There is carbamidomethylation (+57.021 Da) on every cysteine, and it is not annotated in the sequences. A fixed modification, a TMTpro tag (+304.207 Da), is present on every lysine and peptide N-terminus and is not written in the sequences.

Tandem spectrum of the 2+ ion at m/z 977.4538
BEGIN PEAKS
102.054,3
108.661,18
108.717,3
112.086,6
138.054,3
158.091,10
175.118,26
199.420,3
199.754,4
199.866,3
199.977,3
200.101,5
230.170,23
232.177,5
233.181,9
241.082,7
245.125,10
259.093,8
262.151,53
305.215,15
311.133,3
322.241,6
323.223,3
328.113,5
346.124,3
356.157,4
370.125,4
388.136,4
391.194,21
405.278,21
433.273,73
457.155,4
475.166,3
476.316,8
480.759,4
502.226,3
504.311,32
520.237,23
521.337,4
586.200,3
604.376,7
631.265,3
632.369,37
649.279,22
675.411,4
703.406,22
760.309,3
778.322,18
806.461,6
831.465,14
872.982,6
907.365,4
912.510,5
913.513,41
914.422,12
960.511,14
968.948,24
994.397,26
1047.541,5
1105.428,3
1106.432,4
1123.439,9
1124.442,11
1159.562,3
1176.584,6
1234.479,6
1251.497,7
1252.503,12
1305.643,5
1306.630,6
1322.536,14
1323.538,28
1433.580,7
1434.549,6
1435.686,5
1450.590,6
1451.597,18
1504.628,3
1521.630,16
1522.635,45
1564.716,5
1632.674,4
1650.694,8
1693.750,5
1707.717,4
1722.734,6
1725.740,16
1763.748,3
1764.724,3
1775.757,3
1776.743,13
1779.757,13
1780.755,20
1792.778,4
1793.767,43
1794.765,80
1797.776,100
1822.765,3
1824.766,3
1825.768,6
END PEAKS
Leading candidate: QAQAQESEEEEESR (firm, 99%)
PTMs: only the fixed ones; Monoisotopic mass: 1952.8884 Da; Share of listed intensity explained: 50%; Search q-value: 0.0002; Protein match: DnaJ homolog subfamily C member 17 (DNAJC17, Q9NVM6); Protein's organism: Homo sapiens; Residues whose order the peaks leave open: none
Fragment ions: b1 = 433.273, y2 = 262.151, b3 = 632.369, b2 = 504.311, y8 = 994.397, y1 = 175.118, p-NH3²⁺ = 968.948, y4 = 520.237, y5 = 649.279, b4 = 703.406, a1 = 405.278, y3 = 391.194, y6 = 778.322, y13 = 1521.630, tag ion = 305.215, b5 = 831.465, y11 = 1322.536, b6 = 960.511, y9+i = 1124.442, y1-NH3 = 158.091, y2-NH3 = 245.125, y9 = 1123.439, a2 = 476.316, EE internal = 259.093, a3 = 604.376, y10 = 1251.497, EE-H2O internal = 241.082, y12-NH3 = 1433.580, imm R-NH3 = 112.086, y12 = 1450.590, y10-NH3 = 1234.479, b8 = 1176.584, b7 = 1047.541, AQ internal = 200.101, ESE-H2O internal = 328.113, y7 = 907.365, a4 = 675.411, y9-H2O+i = 1106.432, EEE internal = 388.136, EEE-H2O internal = 370.125, y9-H2O = 1105.428, ESE internal = 346.124, y4-H2O = 502.226, imm E = 102.054, b8-NH3 = 1159.562, y5-H2O = 631.265, ESEE internal = 475.166, y6-H2O = 760.309

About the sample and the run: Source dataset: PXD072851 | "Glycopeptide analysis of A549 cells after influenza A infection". Recorded for this sample: organism: Homo sapiens; influenza A virus; strain: A549; material: cells; fraction: F13. The protease here was trypsin. Acquired with HCD fragmentation.